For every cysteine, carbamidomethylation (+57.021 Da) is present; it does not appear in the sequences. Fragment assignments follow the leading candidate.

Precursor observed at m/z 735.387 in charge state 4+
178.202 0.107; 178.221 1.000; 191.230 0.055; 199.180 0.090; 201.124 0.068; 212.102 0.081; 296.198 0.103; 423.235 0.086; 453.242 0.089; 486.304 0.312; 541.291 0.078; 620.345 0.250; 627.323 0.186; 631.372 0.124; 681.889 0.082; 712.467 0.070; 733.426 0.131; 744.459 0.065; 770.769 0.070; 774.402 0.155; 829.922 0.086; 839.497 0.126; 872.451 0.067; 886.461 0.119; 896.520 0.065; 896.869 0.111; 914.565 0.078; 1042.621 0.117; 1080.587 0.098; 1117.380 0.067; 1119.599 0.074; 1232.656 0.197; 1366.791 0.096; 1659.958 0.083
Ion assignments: 199.180 a(2); 620.345 y(5); 733.426 y(6); 829.922 b(13)^2; 886.461 b(14)^2; 1080.587 y(9); 1119.599 b(8); 1232.656 b(9)
Best candidate: LLDTYRDK[GG]IPEEALSPSYLTVCLK
Confidence: very likely, 90%
Mods: a diglycine remnant of ubiquitin on K8
Calculated mass: 2937.5158 Da
Explained intensity: 23%
Backbone bonds with an ion: 7 of 23
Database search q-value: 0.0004
From protein: E3 ubiquitin-protein ligase RNF213 (RNF213, Q63HN8)
Location: 827-850
Species: Homo sapiens
Order not fixed by the main ion series: L1-K8, P10-A13, P16-Y18, T20-K24

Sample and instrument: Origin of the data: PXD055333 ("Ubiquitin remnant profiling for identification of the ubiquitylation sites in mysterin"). The sample was prepared from Homo sapiens. Conditions of this sample: strain: HEK293T; material: cells; genotype: mysterin ATPase mutant (K2426A/K2775A) overexpression; extract: K-ε-GG ubiquitin remnant peptide enrichment. Digestion was done with trypsin. These are HCD spectra acquired on Orbitrap Fusion Lumos.